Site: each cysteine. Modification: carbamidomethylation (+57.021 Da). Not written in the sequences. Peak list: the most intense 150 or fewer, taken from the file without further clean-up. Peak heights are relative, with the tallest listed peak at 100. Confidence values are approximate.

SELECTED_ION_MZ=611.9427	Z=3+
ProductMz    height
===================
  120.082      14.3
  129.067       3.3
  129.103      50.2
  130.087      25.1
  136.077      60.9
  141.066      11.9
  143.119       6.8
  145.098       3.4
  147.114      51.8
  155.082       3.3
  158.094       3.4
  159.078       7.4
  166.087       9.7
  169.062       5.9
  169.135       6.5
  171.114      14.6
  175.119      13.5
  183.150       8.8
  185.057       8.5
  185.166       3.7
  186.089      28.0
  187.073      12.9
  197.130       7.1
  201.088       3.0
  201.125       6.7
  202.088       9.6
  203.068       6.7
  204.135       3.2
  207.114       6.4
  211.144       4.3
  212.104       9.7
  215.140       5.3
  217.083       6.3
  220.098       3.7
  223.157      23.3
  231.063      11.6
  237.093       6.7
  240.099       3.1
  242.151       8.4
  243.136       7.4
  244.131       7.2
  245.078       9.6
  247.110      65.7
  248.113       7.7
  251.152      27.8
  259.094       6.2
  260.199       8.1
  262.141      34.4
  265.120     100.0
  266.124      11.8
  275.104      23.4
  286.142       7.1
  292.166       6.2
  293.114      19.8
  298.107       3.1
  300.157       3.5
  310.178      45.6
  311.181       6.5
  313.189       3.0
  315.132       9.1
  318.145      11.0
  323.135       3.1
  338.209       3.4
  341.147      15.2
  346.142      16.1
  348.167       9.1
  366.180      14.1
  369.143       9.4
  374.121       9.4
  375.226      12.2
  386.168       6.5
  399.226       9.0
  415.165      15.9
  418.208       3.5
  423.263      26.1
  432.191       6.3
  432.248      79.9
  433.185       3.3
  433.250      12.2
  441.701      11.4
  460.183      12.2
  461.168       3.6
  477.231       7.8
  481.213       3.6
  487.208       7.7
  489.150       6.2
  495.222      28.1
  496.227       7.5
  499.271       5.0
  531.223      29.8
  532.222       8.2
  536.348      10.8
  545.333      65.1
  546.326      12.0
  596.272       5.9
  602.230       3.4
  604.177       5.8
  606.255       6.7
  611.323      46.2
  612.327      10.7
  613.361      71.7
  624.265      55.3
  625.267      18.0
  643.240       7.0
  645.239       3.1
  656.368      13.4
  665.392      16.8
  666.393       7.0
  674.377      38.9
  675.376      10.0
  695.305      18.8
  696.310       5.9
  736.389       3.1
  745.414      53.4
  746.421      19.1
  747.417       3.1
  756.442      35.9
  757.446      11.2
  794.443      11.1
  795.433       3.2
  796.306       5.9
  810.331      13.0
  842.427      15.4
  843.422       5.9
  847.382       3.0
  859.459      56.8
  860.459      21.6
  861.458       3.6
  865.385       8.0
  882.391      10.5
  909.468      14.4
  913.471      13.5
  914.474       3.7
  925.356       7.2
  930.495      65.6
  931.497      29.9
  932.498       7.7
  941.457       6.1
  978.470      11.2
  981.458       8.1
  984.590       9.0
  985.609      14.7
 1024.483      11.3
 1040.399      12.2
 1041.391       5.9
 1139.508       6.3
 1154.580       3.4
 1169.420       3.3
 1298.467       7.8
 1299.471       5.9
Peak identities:
- y1 +K, 147.114
- y2 +Y, 310.178
- y3 +I, 423.263
- y4 +I, 536.348
- y5 +E, 665.392
- y6 +E, 794.443
- y7 +D, 909.468
- y8 +D, 1024.483
- y9 +D, 1139.508
- b2 +HI, 251.152
- b3 +D, 366.180
- b4 +E, 495.222
- b5 +E, 624.265
- b6 +A, 695.305
- b7 +D, 810.331
- b8 +D, 925.356
- b9 +D, 1040.399
- b10 +E, 1169.420
- b11 +E, 1298.467
- y1-18, 129.103
- y1-17, 130.087
- y2-18, 292.166
- b3-18, 348.167
- b5-18, 606.255
- a2, 223.157
- a5, 596.272
- internal-DEE, 374.121
- internal-IDEE, 487.208
- internal-DDEE, 489.150
- Imm-Y, 136.077
- y2 13C, 311.181
- b4 13C, 496.227
- b5 13C, 625.267
- y5 13C, 666.393
- b6 13C, 696.310
- b11 13C, 1299.471
Likeliest peptide: HIDEEADDDEEIIYK - very strong
Chemical formula: C78H116N18O33 | Theoretical neutral mass: 1832.7952 Da | Backbone bonds with an ion: 13 of 14 | Precursor neutral mass: 1832.806 Da | Order not shown by the fragments: H1-I2

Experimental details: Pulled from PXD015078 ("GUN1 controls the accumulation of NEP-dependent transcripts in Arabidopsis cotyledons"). The material is from Arabidopsis thaliana. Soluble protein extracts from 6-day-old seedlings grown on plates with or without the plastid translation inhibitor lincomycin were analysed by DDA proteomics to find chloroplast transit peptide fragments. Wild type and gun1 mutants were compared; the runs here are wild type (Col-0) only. Conditions of this sample: strain: Col-0; genotype: wild type; material: seedlings (cotyledons); treatment: lincomycin; time: 6 days after sowing; extract: soluble protein fraction. The peptides result from digestion with trypsin. Acquisition was done on Q Exactive.